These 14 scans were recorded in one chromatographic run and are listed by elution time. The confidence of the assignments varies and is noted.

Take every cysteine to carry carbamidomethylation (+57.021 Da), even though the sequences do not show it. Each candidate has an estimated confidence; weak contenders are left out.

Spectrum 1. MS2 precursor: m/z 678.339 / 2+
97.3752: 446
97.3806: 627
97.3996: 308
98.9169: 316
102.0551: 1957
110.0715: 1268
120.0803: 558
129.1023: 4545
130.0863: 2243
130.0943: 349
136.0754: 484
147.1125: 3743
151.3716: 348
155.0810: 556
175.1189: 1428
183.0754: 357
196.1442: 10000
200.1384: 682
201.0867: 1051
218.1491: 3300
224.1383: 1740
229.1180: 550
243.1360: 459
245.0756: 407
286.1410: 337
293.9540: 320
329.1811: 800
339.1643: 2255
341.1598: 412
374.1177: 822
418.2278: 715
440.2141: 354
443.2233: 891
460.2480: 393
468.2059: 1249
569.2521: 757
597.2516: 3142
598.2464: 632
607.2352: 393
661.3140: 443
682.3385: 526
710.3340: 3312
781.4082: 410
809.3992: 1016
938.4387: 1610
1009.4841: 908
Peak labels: y1 = 147.1125; y2 = 218.1491; y4 = 418.2278; b8 = 938.4387; b9 = 1009.4841; y1-H2O = 129.1023; y1-NH3 = 130.0863; y2-H2O = 200.1384; b2-H2O = 224.1383; b3-H2O = 339.1643; b4-H2O = 468.2059; b5-H2O = 597.2516; b6-H2O = 710.3340; b7-H2O = 809.3992; a3 = 329.1811; internal-E(-18.01)A-CO = 155.0810; internal-E(-18.01)A = 183.0754; internal-AE = 201.0867; internal-ID = 229.1180; internal-DE = 245.0756; internal-DEE = 374.1177; immonium E = 102.0551
First choice: QIDEELVE(-18.01)AEAK
Probability correct: 30%
Next best: QID(-18.01)EELVEAEAK, probability 25%; QIDEE(-18.01)LVEAEAK, probability 10%; QIDE(-18.01)ELVEAEAK, probability 5%; something else, probability 30%
Same sequence; the site is what is uncertain.

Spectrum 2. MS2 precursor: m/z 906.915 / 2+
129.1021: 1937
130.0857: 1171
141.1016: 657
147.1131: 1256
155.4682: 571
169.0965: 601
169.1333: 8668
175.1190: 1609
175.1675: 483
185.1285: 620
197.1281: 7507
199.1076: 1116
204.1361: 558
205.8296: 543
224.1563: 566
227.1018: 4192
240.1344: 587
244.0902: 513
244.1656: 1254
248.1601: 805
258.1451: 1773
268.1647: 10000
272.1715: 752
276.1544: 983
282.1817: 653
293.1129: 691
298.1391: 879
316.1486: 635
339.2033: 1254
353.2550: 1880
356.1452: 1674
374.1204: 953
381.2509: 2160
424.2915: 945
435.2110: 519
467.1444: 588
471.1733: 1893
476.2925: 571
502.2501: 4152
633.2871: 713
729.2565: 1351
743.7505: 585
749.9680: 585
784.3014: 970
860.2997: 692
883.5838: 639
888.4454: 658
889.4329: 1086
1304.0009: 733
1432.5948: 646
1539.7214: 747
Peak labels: y1 = 147.1131; y2 = 276.1544; y4 = 502.2501; y5 = 633.2871; y12 = 1432.5948; b2 = 197.1281; b3 = 268.1647; b4 = 381.2509; y1-H2O = 129.1021; y1-NH3 = 130.0857; y2-H2O = 258.1451; a2 = 169.1333; a4 = 353.2550; internal-AP-CO = 141.1016; internal-AP = 169.0965; internal-AL = 185.1285; internal-PE-CO = 199.1076; internal-PE = 227.1018; internal-LAP = 282.1817; internal-APE = 298.1391; internal-PEE = 356.1452; internal-EED = 374.1204; internal-PEED = 471.1733; internal-PEEDEE = 729.2565
First choice: PVALAPEEDEEMPEEK
Probability correct: 90%
Modifications: none
Backbone bonds with an ion: 7 of 15
Protein match: 1,3-beta-glucan synthase (CHLRE_13g574900v5, A0A2K3CZX6)
Protein positions: 220-235

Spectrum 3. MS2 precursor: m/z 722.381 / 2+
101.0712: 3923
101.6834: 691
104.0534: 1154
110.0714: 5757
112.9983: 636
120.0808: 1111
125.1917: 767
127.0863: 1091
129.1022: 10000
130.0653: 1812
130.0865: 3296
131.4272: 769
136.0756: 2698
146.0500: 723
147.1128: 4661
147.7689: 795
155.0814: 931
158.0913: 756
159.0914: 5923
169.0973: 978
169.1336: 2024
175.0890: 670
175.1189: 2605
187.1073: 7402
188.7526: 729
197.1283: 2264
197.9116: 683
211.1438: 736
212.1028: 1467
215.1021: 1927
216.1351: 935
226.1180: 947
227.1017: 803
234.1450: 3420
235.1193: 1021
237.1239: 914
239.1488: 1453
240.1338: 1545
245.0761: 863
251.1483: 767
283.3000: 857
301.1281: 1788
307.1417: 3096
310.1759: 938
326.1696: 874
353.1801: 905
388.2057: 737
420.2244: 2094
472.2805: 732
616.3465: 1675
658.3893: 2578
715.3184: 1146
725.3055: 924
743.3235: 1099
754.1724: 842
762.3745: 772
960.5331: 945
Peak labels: y1 = 147.1128; y2 = 234.1450; y3 = 420.2244; y5 = 616.3465; b2 = 215.1021; y1-H2O = 129.1022; y1-NH3 = 130.0865; y2-H2O = 216.1351; a2 = 187.1073; immonium Q = 101.0712; immonium W = 159.0914
First choice: DVQKDELPVWSK
Probability correct: 99%
Modifications: none
Backbone bonds with an ion: 5 of 11
Protein match: Parkin-co-regulated gene product (PACRG, B1B601)
Protein positions: 53-64

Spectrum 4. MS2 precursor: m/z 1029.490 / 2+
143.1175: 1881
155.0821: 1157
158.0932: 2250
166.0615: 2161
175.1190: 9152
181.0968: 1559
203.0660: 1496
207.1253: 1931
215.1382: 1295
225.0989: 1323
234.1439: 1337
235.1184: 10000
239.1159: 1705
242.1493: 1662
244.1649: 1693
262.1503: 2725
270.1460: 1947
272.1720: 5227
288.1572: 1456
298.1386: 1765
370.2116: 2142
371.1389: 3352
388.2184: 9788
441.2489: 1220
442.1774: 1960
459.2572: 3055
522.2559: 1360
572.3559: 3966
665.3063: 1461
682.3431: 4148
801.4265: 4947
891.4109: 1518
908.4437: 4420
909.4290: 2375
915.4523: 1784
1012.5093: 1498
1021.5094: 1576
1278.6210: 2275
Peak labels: y1 = 175.1190; y2 = 262.1503; y5 = 682.3431; y7 = 908.4437; y8 = 1021.5094; y10 = 1278.6210; b2 = 203.0660; y1-NH3 = 158.0932; y7-NH3 = 891.4109; b3-H2O = 298.1386; a3 = 288.1572
First choice: DSLEPHTEQLPEPWHSR
Probability correct: 90%
Modifications: none
Backbone bonds with an ion: 7 of 16

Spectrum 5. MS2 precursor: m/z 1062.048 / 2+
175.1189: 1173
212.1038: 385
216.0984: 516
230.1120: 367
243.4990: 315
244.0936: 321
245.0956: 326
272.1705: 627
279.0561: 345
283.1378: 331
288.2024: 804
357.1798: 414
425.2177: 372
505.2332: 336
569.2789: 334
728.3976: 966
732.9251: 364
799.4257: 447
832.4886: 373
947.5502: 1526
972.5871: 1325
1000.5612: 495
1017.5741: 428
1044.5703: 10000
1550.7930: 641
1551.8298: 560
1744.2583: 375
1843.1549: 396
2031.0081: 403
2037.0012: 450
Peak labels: y1 = 175.1189; y2 = 288.2024; y11 = 1044.5703; b3 = 230.1120; b3-H2O = 212.1038; b4-H2O = 283.1378; internal-PAGAAG = 425.2177
First choice: SAAAPAPAGAAGGGAASSGSPGGRLR as its M+1 isotope
Probability correct: 60%
Next best: something else, probability 40%

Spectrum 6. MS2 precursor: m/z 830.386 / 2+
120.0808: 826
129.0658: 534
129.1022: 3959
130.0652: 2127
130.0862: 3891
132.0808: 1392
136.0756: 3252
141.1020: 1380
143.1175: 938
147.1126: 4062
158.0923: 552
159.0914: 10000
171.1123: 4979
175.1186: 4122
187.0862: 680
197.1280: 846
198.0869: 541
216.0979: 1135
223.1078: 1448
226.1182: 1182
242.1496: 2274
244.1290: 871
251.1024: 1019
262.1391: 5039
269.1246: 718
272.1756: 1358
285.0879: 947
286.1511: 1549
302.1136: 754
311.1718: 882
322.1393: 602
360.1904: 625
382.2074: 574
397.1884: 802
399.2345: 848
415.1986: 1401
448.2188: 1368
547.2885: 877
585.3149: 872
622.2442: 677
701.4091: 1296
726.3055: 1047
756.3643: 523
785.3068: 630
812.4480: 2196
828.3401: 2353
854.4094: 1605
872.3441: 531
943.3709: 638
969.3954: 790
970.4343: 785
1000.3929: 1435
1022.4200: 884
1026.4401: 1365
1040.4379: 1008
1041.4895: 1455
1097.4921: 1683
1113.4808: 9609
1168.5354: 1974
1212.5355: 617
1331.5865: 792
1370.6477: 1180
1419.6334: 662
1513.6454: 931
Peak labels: y1 = 147.1126; y2 = 262.1391; y3 = 448.2188; y4 = 547.2885; y7 = 854.4094; y9 = 1026.4401; y10 = 1097.4921; y11 = 1168.5354; y12 = 1331.5865; b2 = 171.1123; b3 = 242.1496; b12 = 1113.4808; b13 = 1212.5355; b15 = 1513.6454; y1-H2O = 129.1022; y1-NH3 = 130.0862; y2-H2O = 244.1290; b4-H2O = 311.1718; a2 = 143.1175; internal-GA = 129.0658; internal-GAS-H2O = 198.0869; internal-GAS = 216.0979; internal-SY-CO = 223.1078; internal-SY = 251.1024; internal-WD = 302.1136; internal-ASY = 322.1393; immonium Y = 136.0756; immonium W = 159.0914
First choice: LGASYAAGDAVDVWDK with a sodium ion in place of a proton (+21.982 Da); the site is not settled
Probability correct: 90%

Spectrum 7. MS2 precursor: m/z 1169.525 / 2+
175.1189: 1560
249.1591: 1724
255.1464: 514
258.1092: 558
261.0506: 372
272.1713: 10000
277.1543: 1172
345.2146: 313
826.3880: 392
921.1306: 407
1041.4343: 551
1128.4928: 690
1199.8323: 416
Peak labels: y1 = 175.1189; y2 = 272.1713; y10 = 1128.4928; b2 = 277.1543; y2-NH3 = 255.1464; a2 = 249.1591; internal-DAA = 258.1092
First choice: YLVSCTLDAADCPAGMQPDPR as its M+1 isotope
Probability correct: 60%
Next best: something else, probability 40%

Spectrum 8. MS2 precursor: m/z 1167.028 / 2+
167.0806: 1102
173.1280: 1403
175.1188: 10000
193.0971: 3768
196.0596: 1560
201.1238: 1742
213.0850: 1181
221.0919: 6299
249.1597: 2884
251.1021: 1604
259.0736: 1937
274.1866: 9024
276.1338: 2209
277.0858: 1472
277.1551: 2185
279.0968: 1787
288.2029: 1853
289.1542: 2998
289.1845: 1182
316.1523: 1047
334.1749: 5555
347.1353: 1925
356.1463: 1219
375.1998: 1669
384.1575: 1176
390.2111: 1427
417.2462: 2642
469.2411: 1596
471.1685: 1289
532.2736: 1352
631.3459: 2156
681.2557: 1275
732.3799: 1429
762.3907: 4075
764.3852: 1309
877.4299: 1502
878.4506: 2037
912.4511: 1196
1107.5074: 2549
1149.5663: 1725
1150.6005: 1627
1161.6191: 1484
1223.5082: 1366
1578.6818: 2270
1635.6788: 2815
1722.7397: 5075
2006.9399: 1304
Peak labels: y1 = 175.1188; y3 = 390.2111; y5 = 631.3459; y6 = 762.3907; y9 = 1107.5074; b2 = 221.0919; b3 = 334.1749; a2 = 193.0971; internal-PEE = 356.1463; internal-PEED = 471.1685
First choice: GYIYLSGPEEDTEDMQLSQR as its M+2 isotope
Probability correct: 90%
Modifications: none
Backbone bonds with an ion: 7 of 19
Protein match: Uncharacterized protein (CHLRE_03g153700v5, A0A2K3DVV8)
Protein positions: 326-345

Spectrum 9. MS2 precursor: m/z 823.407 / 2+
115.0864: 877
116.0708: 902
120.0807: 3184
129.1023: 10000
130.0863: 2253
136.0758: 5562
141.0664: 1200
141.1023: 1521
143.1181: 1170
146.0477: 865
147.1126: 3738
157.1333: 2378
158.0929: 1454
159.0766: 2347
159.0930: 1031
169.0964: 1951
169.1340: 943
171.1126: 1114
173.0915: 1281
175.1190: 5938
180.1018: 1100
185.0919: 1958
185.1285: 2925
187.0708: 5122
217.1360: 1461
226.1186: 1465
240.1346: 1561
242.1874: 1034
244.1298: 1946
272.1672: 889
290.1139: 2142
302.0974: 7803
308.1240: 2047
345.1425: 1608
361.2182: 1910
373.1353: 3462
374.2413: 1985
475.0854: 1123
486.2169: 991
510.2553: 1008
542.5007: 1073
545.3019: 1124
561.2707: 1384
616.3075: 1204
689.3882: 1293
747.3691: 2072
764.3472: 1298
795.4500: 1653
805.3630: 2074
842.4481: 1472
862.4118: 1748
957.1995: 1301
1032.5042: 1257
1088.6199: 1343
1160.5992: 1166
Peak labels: y1 = 147.1126; y4 = 374.2413; y6 = 545.3019; y8 = 747.3691; y11 = 1032.5042; y12 = 1160.5992; b2 = 187.0708; b3 = 302.0974; b4 = 373.1353; b5 = 486.2169; y1-H2O = 129.1023; y1-NH3 = 130.0863; y2-H2O = 242.1874; y9-H2O = 842.4481; a2 = 159.0766; a4 = 345.1425
First choice: GEDALKDGISDGNGGLK
Probability correct: 99%
Modifications: none
Backbone bonds with an ion: 9 of 16

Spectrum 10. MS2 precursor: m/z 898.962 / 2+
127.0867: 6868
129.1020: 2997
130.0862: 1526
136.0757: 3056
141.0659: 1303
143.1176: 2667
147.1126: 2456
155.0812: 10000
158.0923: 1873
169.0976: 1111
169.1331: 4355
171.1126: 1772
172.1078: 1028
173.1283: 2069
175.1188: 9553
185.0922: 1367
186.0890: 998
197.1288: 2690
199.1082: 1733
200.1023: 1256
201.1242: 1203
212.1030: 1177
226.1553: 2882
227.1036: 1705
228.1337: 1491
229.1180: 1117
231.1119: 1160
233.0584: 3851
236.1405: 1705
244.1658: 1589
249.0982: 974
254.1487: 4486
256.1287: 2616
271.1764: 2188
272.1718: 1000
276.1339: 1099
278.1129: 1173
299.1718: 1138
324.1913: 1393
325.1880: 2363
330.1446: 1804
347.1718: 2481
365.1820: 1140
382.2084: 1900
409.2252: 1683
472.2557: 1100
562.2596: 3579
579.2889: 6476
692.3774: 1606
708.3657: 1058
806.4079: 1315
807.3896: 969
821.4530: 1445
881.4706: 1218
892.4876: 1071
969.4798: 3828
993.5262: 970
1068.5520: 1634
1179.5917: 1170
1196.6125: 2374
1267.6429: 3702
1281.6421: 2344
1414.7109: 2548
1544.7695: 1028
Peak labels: y1 = 175.1188; y5 = 579.2889; y6 = 692.3774; y7 = 806.4079; y8 = 969.4798; y9 = 1068.5520; y10 = 1196.6125; y11 = 1267.6429; y12 = 1414.7109; b2 = 155.0812; b3 = 254.1487; b4 = 382.2084; y1-NH3 = 158.0923; y5-NH3 = 562.2596; b3-H2O = 236.1405; b4-NH3 = 365.1820; a2 = 127.0867; a3 = 226.1553; internal-PV-CO = 169.1331; internal-AQ-CO = 172.1078; internal-PS = 185.0922; internal-PV = 197.1288; internal-AQ = 200.1023; internal-VQ = 228.1337; internal-QF = 276.1339; internal-YN = 278.1129; internal-AQV = 299.1718; internal-PVQ = 325.1880; internal-QFA = 347.1718; internal-PVQF = 472.2557; immonium Y = 136.0757
First choice: GPVQFAQVYNLPSYGR as its M+1 isotope
Probability correct: 99%
Modifications: none
Backbone bonds with an ion: 11 of 15
Protein match: Ion transport domain-containing protein (CHLRE_10g434600v5, A0A2K3DA34)
Protein positions: 180-195

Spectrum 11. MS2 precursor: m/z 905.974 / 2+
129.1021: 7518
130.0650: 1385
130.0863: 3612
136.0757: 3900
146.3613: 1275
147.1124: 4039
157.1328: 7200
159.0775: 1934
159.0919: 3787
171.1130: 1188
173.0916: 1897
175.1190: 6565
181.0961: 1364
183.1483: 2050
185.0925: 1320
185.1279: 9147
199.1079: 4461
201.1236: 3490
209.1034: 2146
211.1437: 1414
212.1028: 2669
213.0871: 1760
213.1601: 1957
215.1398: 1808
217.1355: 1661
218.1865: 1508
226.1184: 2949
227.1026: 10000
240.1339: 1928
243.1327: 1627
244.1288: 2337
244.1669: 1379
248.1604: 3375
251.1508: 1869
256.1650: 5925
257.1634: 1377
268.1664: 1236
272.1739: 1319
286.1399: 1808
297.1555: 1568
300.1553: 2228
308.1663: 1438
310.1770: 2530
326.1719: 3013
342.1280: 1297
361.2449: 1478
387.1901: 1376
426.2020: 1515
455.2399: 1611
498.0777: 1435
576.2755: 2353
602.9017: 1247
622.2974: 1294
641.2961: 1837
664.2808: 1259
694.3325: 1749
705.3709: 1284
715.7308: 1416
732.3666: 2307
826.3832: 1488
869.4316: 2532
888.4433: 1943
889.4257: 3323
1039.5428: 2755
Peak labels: y1 = 147.1124; y2 = 248.1604; y3 = 361.2449; y8 = 869.4316; y10 = 1039.5428; b2 = 185.1279; b3 = 300.1553; y1-H2O = 129.1021; y1-NH3 = 130.0863; a2 = 157.1328; internal-PEV = 326.1719; internal-DPE = 342.1280; internal-FGLH = 455.2399
First choice: LADPEVFGLHANADITK
Probability correct: 60%
Next best: something else, probability 40%

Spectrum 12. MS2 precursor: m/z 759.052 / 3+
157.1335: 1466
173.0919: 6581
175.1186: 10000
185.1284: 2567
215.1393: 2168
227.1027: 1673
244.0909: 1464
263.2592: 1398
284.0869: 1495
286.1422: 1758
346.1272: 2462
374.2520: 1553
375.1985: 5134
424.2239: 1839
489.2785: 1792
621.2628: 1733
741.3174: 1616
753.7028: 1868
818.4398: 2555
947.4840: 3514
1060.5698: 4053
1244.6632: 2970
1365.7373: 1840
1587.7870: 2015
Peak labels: y1 = 175.1186; y3 = 374.2520; y4 = 489.2785; y7 = 818.4398; y8 = 947.4840; y9 = 1060.5698; y11 = 1244.6632; b2 = 173.0919; internal-AL-CO = 157.1335; internal-AL = 185.1284; internal-IT = 215.1393; internal-GDI = 286.1422; internal-TED = 346.1272
First choice: TAEGDITEDVALIESLEDAKR
Probability correct: 90%
Modifications: none
Backbone bonds with an ion: 8 of 20

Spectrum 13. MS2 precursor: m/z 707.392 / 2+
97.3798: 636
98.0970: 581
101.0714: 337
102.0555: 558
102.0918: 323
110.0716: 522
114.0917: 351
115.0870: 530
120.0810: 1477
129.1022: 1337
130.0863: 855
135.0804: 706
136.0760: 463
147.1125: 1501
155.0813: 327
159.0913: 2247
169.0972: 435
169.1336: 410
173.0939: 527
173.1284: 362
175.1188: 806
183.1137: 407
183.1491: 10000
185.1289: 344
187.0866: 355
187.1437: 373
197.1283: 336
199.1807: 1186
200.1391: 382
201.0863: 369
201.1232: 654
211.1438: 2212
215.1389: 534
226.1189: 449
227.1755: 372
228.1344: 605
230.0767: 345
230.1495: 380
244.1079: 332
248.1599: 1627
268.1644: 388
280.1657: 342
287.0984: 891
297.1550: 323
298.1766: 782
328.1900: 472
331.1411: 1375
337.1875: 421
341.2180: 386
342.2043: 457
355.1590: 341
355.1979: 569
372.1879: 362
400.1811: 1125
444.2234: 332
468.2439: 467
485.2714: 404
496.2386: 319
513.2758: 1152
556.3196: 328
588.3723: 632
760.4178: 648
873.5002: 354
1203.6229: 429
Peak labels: y1 = 147.1125; y2 = 248.1599; y5 = 588.3723; y7 = 760.4178; y8 = 873.5002; y11 = 1203.6229; b2 = 211.1438; b3 = 298.1766; b4 = 355.1979; y1-H2O = 129.1022; y1-NH3 = 130.0863; y2-H2O = 230.1495; b3-H2O = 280.1657; b4-H2O = 337.1875; a2 = 183.1491; internal-IS-CO = 173.1284; internal-IS-H2O = 183.1137; internal-IT-CO = 187.1437; internal-IT-H2O = 197.1283; internal-LI-CO = 199.1807; internal-NL-CO = 200.1391; internal-IS = 201.1232; internal-IT = 215.1389; internal-LI = 227.1755; internal-NL = 228.1344; internal-DN = 230.0767; internal-GW = 244.1079; internal-GDN = 287.0984; internal-SGW = 331.1411; internal-NLI = 341.2180; internal-LGDN = 400.1811; internal-ISGW = 444.2234; immonium W = 159.0913
First choice: PISGWLGDNLITK
Probability correct: 99%
Modifications: none
Backbone bonds with an ion: 8 of 12

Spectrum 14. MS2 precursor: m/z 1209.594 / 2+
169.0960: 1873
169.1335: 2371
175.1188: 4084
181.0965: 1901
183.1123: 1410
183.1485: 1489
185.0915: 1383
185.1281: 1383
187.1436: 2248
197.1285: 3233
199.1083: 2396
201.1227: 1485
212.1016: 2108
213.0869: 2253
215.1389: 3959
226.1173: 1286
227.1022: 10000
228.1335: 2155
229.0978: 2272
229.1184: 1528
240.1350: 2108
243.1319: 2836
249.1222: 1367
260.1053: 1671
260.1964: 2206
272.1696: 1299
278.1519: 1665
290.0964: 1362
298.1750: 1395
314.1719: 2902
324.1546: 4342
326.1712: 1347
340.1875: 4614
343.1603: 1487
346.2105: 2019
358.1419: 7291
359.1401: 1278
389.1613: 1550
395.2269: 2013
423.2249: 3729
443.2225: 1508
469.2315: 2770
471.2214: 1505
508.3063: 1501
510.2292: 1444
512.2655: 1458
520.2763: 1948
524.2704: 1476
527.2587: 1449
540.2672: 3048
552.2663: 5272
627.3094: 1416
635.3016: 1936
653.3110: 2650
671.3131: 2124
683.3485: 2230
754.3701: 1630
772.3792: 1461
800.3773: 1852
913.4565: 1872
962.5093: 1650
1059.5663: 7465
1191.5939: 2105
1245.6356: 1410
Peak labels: y2 = 260.1964; y4 = 508.3063; y8 = 962.5093; y9 = 1059.5663; y10 = 1245.6356; b2 = 229.0978; b3 = 358.1419; b4 = 471.2214
First choice: MPEIEALMQEWPPEVETFLK as its M+1 isotope
Probability correct: 80%
Next best: MPEIEALMQ(+0.98)EWPPEVETFLK, probability 5%; something else, probability 15%
Either deamidation, or the instrument picked a heavier isotope.
Protein match: Intraflagellar transport protein 46 (IFT46, A2T2X4)
Protein positions: 243-262

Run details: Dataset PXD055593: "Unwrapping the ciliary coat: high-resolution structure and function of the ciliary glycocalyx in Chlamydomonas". Sample origin: Chlamydomonas reinhardtii. The peptides result from digestion with trypsin. Instrument = Q Exactive HF; fragmentation = HCD.